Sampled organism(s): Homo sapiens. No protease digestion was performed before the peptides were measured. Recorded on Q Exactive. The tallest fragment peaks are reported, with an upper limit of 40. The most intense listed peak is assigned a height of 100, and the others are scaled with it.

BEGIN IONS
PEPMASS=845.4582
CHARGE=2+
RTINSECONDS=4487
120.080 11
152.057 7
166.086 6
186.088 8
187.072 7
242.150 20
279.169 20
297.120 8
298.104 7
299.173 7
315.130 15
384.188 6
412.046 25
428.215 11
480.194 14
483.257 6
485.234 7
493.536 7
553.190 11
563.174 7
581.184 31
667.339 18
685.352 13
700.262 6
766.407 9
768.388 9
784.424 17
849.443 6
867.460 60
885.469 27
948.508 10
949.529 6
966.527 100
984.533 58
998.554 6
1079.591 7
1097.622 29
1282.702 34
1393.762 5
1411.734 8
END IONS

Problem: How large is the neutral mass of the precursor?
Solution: Take the m/z, subtract 1.00728, multiply what remains by 2, and you get 1688.902 Da.

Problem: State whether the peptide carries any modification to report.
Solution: No.

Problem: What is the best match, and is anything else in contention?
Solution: {"VPSGAATTVTVLQGEIF": "near certain"}

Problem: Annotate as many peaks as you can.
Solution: 166.086 = y1 | 279.169 = y2 | 483.257 = b6 | 685.352 = b8 | 784.424 = b9 | 885.469 = b10 | 984.533 = b11 | 1097.622 = b12 | 1282.702 = b14 | 1411.734 = b15 | 667.339 = b8-H2O | 766.407 = b9-H2O | 867.460 = b10-H2O | 966.527 = b11-H2O | 186.088 = internal QG | 187.072 = internal GE | 242.150 = internal LQ | 297.120 = internal QGE-H2O | 299.173 = internal LQG | 315.130 = internal QGE | 384.188 = internal PSGAA | 428.215 = internal LQGE | 485.234 = internal PSGAAT | 120.080 = immonium F

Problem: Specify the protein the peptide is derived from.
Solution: Cell death-inducing p53-target protein 1 (CDIP1, Q9H305), residues 117 to 133.